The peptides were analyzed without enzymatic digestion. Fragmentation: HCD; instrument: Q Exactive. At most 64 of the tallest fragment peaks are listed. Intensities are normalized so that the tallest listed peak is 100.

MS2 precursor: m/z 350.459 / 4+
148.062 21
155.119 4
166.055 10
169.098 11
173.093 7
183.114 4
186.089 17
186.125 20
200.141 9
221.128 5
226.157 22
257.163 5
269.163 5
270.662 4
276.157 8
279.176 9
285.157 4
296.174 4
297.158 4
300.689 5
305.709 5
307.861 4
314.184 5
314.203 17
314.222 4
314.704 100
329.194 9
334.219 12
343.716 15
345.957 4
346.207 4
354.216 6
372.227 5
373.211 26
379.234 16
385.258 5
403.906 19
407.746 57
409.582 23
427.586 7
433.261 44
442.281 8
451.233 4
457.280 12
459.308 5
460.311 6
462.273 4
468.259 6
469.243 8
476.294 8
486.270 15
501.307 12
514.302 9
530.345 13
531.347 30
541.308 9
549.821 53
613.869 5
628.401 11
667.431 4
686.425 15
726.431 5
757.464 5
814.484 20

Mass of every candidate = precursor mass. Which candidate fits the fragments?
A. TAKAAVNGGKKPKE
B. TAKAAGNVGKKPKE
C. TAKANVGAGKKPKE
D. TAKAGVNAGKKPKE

TAKANVGAGKKPKE, labeled C. Compare the matched b and y ions: 13 for A, 13 for B, 19 for C and 15 for D.

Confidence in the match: 99%
Ions assigned: y8++ at 407.746, y11++ at 549.821, y13+++ at 433.261, y3 at 373.211, y12+++ at 409.582, internal-KP at 226.157, y1 at 148.062, y8 at 814.484, internal-GK at 186.125, internal-AN at 186.089, y7++ at 379.234, y6 at 686.425, b5 at 486.270, y6++ at 343.716, y4 at 501.307, y9++ at 457.280, y11-NH3++ at 541.308, internal-AK at 200.141, y10++ at 514.302, y2 at 276.157, b5-NH3 at 469.243, b2 at 173.093, b5-H2O at 468.259, b4-H2O at 354.216, b4 at 372.227, internal-KAN at 314.184, y12++ at 613.869, internal-AGK at 257.163, internal-AGKK at 385.258, y7 at 757.464, internal-GKK at 314.222, precursor-H2O++++ at 345.957, precursor-NH3++++ at 346.207, internal-ANV at 285.157